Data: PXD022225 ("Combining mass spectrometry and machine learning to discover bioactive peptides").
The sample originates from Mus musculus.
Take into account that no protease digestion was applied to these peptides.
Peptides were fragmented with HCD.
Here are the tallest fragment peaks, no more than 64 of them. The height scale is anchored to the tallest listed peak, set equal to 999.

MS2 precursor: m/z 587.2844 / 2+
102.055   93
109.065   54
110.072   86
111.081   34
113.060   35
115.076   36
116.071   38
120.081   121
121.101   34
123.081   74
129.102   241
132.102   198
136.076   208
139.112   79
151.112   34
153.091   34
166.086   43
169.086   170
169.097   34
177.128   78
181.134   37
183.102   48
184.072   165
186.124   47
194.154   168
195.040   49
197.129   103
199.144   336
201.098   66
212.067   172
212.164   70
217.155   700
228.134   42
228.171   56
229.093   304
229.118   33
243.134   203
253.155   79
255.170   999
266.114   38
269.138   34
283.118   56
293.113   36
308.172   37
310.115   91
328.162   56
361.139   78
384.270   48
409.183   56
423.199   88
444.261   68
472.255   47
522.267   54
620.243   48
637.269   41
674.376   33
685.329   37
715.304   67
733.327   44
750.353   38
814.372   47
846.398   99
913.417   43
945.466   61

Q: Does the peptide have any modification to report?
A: Nope.

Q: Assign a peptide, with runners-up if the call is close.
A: NNVDGHLYEL
Estimated confidence: confident, 99%

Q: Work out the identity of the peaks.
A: 102.055 -> Imm-E, 110.072 -> Imm-H, 132.102 -> y1, 136.076 -> Imm-Y, 201.098 -> a2, 212.067 -> b2-17, 229.093 -> b2, 243.134 -> y2-18, 308.172 -> internal GHL, 310.115 -> internal DGH, 328.162 -> b3, 409.183 -> internal VDGH, 423.199 -> internal DGHL, 620.243 -> b6-17, 637.269 -> b6, 733.327 -> b7-17, 750.353 -> b7, 846.398 -> y7, 913.417 -> b8, 945.466 -> y8

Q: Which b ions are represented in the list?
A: b2, b3, b6, b7 and b8.

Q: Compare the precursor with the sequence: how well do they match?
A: By calculation the m/z is 587.2804, which means an error of +6.8 ppm.